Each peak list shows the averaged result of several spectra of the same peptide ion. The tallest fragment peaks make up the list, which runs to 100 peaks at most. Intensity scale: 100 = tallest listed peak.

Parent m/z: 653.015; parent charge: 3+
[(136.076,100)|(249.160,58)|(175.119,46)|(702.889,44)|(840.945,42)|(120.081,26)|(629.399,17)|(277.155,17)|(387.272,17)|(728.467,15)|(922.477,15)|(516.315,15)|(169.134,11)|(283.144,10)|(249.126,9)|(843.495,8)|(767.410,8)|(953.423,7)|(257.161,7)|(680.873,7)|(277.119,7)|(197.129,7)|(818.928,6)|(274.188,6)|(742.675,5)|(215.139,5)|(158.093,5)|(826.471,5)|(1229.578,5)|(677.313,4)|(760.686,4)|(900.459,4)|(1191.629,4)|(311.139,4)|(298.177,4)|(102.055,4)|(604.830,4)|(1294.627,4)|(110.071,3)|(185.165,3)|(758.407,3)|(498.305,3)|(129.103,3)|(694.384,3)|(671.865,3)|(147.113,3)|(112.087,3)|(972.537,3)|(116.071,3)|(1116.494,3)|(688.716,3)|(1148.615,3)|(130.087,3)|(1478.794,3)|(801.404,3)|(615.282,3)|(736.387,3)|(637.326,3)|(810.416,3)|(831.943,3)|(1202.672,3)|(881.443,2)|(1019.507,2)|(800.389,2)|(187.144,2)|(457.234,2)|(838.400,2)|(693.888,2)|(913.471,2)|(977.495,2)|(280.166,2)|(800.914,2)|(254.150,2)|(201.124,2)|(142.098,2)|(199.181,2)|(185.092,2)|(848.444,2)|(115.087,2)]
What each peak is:
m/z 175.119: y1
m/z 274.188: y2
m/z 387.272: y3
m/z 516.315: y4
m/z 629.399: y5
m/z 728.467: y6
m/z 843.495: y7
m/z 604.830: y10^2
m/z 702.889: y12^2
m/z 767.410: y13^2
m/z 840.945: y14^2
m/z 922.477: y15^2
m/z 277.155: b2
m/z 1229.578: b10
m/z 158.093: y1-NH3
m/z 257.161: y2-NH3
m/z 498.305: y4-H2O
m/z 826.471: y7-NH3
m/z 977.495: y8-NH3
m/z 1191.629: y10-NH3
m/z 693.888: y12-H2O^2
m/z 758.407: y13-H2O^2
m/z 831.943: y14-H2O^2
m/z 913.471: y15-H2O^2
m/z 249.160: a2
m/z 169.134: internal PV-CO
m/z 187.144: internal TL-CO
m/z 197.129: internal PV
m/z 201.124: internal VT
m/z 215.139: internal TL
m/z 249.126: internal FE-CO
m/z 277.119: internal FE
m/z 280.166: internal PVT-H2O
m/z 283.144: internal YF-CO
m/z 298.177: internal PVT
m/z 311.139: internal YF
m/z 457.234: internal DVLE
m/z 677.313: internal PVTLE[Cation:Na]D
m/z 102.055: immonium E
m/z 112.087: immonium R-NH3
m/z 120.081: immonium F
m/z 136.076: immonium Y
m/z 694.384: y12-H2O^2 13C
Best hit: LYFEPVTLEDVLEIVR + a sodium ion in place of a proton (+21.982 Da) (site open) (confidence 0.99)

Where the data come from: The sample under study is from Escherichia coli. MS/MS fragmentation: HCD.